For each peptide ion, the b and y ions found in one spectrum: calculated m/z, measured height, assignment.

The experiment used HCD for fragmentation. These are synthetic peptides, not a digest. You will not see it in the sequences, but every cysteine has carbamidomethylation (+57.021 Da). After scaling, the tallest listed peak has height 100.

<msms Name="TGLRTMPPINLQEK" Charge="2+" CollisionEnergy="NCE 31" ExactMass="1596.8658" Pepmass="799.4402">
<mass_to_charge>147.113 276.155 379.205 404.214 427.731 428.262 484.273 517.298 529.309 541.295 597.837 631.341 660.350 661.866 726.387 757.403 841.478 938.531 967.539 1081.582 1170.619 1194.666 1322.725 1451.767</mass_to_charge>
<relInt>48 55 28 25 31 45 17 33 8 60 27 26 100 9 20 15 7 59 67 66 16 48 41 21</relInt>
<annotation>"y_1" "y_2" "b_7++" "y_3" "b_8++" "b_4" "b_9++" "y_4" "b_5" "b_10++" "b_11++" "y_5" "b_6" "b_12++" "b_13++" "b_7" "y_7" "y_8" "b_9" "b_10" "y_10" "b_11" "b_12" "b_13"</annotation>
</msms>

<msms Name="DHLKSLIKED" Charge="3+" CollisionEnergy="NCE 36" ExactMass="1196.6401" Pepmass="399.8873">
<mass_to_charge>134.045 253.093 263.087 291.156 366.177 391.182 416.742 494.272 504.266 581.304 617.350 694.388 704.383 832.477</mass_to_charge>
<relInt>35 81 5 2 30 100 3 6 44 5 7 3 9 3</relInt>
<annotation>"y_1" "b_2" "y_2" "b_5++" "b_3" "y_3" "y_7++" "b_4" "y_4" "b_5" "y_5" "b_6" "y_6" "y_7"</annotation>
</msms>

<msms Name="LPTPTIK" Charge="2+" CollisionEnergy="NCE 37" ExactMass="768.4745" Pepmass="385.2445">
<mass_to_charge>147.113 211.144 229.652 260.197 312.192 328.703 361.245 458.297 559.345 656.398</mass_to_charge>
<relInt>62 20 8 48 16 16 19 100 32 19</relInt>
<annotation>"y_1" "b_2" "y_4++" "y_2" "b_3" "y_6++" "y_3" "y_4" "y_5" "y_6"</annotation>
</msms>

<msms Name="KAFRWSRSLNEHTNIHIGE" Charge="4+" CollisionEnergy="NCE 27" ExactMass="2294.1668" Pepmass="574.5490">
<mass_to_charge>148.060 200.139 205.082 318.166 455.225 459.246 460.733 504.932 538.615 576.629 614.324 660.010 682.352 688.365 697.705 716.712 756.895 760.384 783.400 920.982</mass_to_charge>
<relInt>100 6 35 20 9 5 6 29 10 32 28 84 24 43 8 12 11 10 16 27</relInt>
<annotation>"y_1" "b_2" "y_2" "y_3" "y_4" "b_11+++" "y_8++" "b_12+++" "b_13+++" "b_14+++" "b_15+++" "b_16+++" "y_6" "b_11++" "b_17+++" "b_18+++" "b_12++" "y_13++" "y_7" "b_15++"</annotation>
</msms>